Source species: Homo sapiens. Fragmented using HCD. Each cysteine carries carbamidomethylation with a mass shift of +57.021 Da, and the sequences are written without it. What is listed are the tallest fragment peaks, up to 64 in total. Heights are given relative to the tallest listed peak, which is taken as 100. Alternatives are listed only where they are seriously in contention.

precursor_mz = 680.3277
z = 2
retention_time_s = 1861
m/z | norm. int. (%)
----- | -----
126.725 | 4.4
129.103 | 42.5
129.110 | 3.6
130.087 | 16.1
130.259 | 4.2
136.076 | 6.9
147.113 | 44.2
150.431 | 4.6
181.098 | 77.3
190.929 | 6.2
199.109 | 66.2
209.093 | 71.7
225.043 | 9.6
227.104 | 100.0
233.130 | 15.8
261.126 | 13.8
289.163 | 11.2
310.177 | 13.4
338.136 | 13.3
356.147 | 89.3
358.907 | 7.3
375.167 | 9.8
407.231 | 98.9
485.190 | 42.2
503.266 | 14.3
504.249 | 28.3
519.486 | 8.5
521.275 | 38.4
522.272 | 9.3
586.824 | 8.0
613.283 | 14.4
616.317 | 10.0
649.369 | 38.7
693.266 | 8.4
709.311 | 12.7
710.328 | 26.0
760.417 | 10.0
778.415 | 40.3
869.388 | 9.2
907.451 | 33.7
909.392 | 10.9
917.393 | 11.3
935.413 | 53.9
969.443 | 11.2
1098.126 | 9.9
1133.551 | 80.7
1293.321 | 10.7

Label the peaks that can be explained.
129.103 -> y1-H2O, 130.087 -> y1-NH3, 136.076 -> Y immonium, 147.113 -> y1, 199.109 -> a2, 209.093 -> b2-H2O, 227.104 -> b2, 233.130 -> int(PY-CO), 261.126 -> int(PY), 310.177 -> y2, 338.136 -> int(PEE-H2O), 356.147 -> int(PEE), 375.167 -> int(NPY), 407.231 -> y3, 485.190 -> int(PEEE), 503.266 -> y4-H2O, 504.249 -> y4-NH3, 521.275 -> y4, 613.283 -> int(PEEEK), 649.369 -> y5, 778.415 -> y6, 907.451 -> y7, 935.413 -> b8-H2O, 1133.551 -> y9

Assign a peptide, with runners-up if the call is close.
{"EPPEEEKNPYK": "98%"}

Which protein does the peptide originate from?
DNA (cytosine-5)-methyltransferase 3A (DNMT3A, Q9Y6K1), residues 423 to 433.

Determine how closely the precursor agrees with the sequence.
The theoretical m/z is 680.3250, which gives an error of +4.0 ppm.